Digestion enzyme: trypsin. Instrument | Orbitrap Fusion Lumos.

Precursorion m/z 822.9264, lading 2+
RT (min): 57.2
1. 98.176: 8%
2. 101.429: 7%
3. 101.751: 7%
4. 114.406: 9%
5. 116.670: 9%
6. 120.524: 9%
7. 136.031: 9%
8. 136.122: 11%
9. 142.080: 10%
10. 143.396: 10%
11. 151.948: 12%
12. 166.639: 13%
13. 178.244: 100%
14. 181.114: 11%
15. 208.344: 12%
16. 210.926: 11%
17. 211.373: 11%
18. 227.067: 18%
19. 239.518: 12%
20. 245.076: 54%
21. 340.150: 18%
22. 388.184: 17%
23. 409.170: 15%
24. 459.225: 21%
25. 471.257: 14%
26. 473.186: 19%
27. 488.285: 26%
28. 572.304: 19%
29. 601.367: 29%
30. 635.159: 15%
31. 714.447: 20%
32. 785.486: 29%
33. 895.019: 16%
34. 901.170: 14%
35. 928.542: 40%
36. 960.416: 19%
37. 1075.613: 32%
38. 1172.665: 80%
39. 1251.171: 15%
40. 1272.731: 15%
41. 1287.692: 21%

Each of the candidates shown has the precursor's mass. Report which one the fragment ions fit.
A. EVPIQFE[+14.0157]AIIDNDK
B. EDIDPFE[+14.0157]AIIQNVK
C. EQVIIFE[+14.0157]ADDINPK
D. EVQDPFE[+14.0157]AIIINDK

B: EDIDPFE[+14.0157]AIIQNVK.

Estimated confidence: fairly confident, 90%
Marked peaks: 227.067 = b2-H2O | 245.076 = b2 | 340.150 = b3-H2O | 388.184 = PFE[+14.0157] internal | 459.225 = PFE[+14.0157]A internal | 471.257 = y4-NH3 | 473.186 = b4 | 488.285 = y4 | 572.304 = PFE[+14.0157]AI internal | 601.367 = y5 | 714.447 = y6 | 785.486 = y7 | 928.542 = y8 | 1075.613 = y9 | 1172.665 = y10 | 1287.692 = y11